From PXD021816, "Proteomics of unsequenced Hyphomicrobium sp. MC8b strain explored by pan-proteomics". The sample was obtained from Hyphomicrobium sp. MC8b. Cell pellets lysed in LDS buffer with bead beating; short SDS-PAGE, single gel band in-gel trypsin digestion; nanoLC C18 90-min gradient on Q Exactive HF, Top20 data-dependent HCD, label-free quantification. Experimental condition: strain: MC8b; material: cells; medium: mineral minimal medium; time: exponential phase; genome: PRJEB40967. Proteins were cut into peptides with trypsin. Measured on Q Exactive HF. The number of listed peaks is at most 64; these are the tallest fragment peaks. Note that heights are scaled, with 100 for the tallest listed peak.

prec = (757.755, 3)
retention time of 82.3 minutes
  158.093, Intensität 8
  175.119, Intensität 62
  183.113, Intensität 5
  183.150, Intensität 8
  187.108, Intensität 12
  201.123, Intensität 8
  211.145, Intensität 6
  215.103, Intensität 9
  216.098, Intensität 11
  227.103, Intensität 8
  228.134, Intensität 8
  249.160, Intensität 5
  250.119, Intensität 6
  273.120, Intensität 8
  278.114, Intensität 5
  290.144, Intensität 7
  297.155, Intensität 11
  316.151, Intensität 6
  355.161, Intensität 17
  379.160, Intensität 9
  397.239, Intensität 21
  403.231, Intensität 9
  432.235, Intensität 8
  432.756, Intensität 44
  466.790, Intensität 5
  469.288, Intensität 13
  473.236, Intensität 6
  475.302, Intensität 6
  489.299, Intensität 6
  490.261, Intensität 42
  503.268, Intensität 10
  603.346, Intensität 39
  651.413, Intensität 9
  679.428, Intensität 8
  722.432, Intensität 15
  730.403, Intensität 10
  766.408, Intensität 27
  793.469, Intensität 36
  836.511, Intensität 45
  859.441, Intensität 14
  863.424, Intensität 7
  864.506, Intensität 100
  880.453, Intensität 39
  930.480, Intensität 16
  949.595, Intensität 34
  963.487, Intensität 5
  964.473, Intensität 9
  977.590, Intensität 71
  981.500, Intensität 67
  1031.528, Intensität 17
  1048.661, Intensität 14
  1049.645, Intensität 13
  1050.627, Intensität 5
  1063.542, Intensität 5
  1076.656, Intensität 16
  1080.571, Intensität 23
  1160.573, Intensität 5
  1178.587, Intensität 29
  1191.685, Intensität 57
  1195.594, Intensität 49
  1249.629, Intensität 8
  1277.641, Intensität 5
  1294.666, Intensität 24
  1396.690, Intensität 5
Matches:
- AAGLRPINALVDVTNYISLDR - almost certain
PTMs: none; Monoisotopic mass: 2270.2383 Da; Explained intensity: 82%; Bond coverage: 15 of 20; Source protein: Phenylalanine--tRNA ligase beta subunit (pheT, A0A1I7MU44); Location: 248-268; Precursor neutral mass: 2270.243 Da; Stretches of unproven order: A1-R5, P6-I7
Fragment matches:
m/z 158.093: y1-NH3+
m/z 175.119: y1+
m/z 183.113: internal VT-H2O
m/z 183.150: internal PI-CO
m/z 187.108: internal VD-CO
m/z 201.123: internal VT
m/z 211.145: internal PI
m/z 215.103: internal VD
m/z 216.098: internal TN
m/z 228.134: internal IN
m/z 250.119: internal NY-CO
m/z 273.120: y2-NH3+
m/z 278.114: internal NY
m/z 290.144: y2+
m/z 316.151: internal DVT
m/z 379.160: internal TNY
m/z 397.239: b8++
m/z 403.231: y3+
m/z 432.756: b9++
m/z 469.288: b5+
m/z 473.236: y4-NH3+
m/z 489.299: b10++
m/z 490.261: y4+
m/z 603.346: y5+
m/z 679.428: b7+
m/z 766.408: y6+
m/z 793.469: b8+
m/z 836.511: a9+
m/z 863.424: y7-NH3+
m/z 864.506: b9+
m/z 880.453: y7+
m/z 949.595: a10+
m/z 963.487: y8-H2O+
m/z 964.473: y8-NH3+
m/z 977.590: b10+
m/z 981.500: y8+
m/z 1048.661: a11+
m/z 1063.542: y9-NH3+
m/z 1076.656: b11+
m/z 1080.571: y9+
m/z 1191.685: b12+
m/z 1195.594: y10+
m/z 1277.641: y11-NH3+
m/z 1294.666: y11+